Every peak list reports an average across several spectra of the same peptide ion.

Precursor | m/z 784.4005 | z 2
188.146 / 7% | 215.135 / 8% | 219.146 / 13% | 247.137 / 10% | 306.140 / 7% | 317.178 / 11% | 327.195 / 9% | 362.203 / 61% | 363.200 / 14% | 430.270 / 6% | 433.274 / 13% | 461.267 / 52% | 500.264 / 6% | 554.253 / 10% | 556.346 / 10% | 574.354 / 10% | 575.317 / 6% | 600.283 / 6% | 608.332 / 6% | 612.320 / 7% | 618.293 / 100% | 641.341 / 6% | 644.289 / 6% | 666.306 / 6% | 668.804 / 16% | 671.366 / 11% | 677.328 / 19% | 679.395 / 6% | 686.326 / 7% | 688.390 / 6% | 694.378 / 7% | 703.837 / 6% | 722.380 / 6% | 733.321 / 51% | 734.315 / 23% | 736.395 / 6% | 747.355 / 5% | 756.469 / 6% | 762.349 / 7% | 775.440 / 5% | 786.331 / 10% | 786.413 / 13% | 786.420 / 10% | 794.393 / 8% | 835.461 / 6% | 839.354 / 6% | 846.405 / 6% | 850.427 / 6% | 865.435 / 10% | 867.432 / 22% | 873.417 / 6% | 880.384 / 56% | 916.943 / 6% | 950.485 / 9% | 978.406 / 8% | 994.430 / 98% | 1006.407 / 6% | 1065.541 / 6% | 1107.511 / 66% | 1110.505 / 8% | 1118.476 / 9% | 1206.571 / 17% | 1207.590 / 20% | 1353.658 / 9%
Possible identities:
#1 TLFVINFDPMNTR - 0.99
Matched intensity: 72%
Peak assignments: y5 = 618.293, y8 = 994.430, y9 = 1107.511, b3 = 362.203, y7 = 880.384, b4 = 461.267, y6 = 733.321, y6 iso1 = 734.315, y10 iso1 = 1207.590, y11^2 = 677.328, y10 = 1206.571, y11-NH3^2 = 668.804, b3 iso1 = 363.200, internal FV-CO = 219.146, a4 = 433.274, b6-NH3 = 671.366, b5-H2O = 556.346, y9^2 = 554.253, internal FV = 247.137, b5 = 574.354, b8 = 950.485, y11 = 1353.658, internal VIN = 327.195, b2 = 215.135, y5-H2O = 600.283, b7 = 835.461, b6 = 688.390

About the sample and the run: Sample origin: Zea mays. The data were collected using CID fragmentation.